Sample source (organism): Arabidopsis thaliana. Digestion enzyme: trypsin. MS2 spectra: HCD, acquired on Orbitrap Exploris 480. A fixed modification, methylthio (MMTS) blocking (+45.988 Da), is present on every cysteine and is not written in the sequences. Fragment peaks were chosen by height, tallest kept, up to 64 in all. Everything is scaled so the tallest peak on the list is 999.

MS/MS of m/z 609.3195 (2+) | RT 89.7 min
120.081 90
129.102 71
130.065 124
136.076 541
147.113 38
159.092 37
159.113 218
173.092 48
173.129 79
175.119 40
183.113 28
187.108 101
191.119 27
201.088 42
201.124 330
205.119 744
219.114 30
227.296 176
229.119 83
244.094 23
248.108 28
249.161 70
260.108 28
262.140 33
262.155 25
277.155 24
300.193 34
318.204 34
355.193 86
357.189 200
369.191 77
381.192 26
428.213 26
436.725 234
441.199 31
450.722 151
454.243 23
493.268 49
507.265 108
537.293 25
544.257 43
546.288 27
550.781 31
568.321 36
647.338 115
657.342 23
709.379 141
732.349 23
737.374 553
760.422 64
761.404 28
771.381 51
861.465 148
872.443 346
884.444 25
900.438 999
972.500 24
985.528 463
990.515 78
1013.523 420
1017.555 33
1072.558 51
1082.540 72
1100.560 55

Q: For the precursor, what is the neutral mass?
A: Evaluating 2 × (m/z − 1.00728) gives 1216.624 Da.

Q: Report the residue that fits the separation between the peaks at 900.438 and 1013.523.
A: Observed 113.085, residue mass 113.084, matched to leucine or isoleucine (L/I).

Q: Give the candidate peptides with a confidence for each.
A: AERPPWYLSV
Confidence: very high, 99%

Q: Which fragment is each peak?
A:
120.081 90 n/a
129.102 71 n/a
130.065 124 n/a
136.076 541 Imm-Y
147.113 38 n/a
159.092 37 Imm-W
159.113 218 n/a
173.092 48 a2
173.129 79 int LS-CO
175.119 40 n/a
183.113 28 int LS-H2O
187.108 101 y2-H2O
191.119 27 n/a
201.088 42 b2
201.124 330 int LS
205.119 744 y2
219.114 30 n/a
227.296 176 n/a
229.119 83 n/a
244.094 23 n/a
248.108 28 n/a
249.161 70 int YL-CO
260.108 28 n/a
262.140 33 n/a
262.155 25 n/a
277.155 24 int YL
300.193 34 y3-H2O
318.204 34 y3
355.193 86 n/a
357.189 200 b3
369.191 77 b6 2+
381.192 26 int PPW
428.213 26 n/a
436.725 234 n/a
441.199 31 n/a
450.722 151 b7 2+
454.243 23 b4
493.268 49 n/a
507.265 108 b8 2+
537.293 25 int RPPW
544.257 43 int PPWY
546.288 27 n/a
550.781 31 b9 2+
568.321 36 n/a
647.338 115 n/a
657.342 23 int PPWYL
709.379 141 a6
732.349 23 n/a
737.374 553 b6
760.422 64 n/a
761.404 28 n/a
771.381 51 n/a
861.465 148 n/a
872.443 346 a7
884.444 25 n/a
900.438 999 b7
972.500 24 n/a
985.528 463 a8
990.515 78 n/a
1013.523 420 b8
1017.555 33 y8
1072.558 51 a9
1082.540 72 b9-H2O
1100.560 55 b9

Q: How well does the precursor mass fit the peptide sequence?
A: Theoretical m/z 609.3193; mass error +0.3 ppm.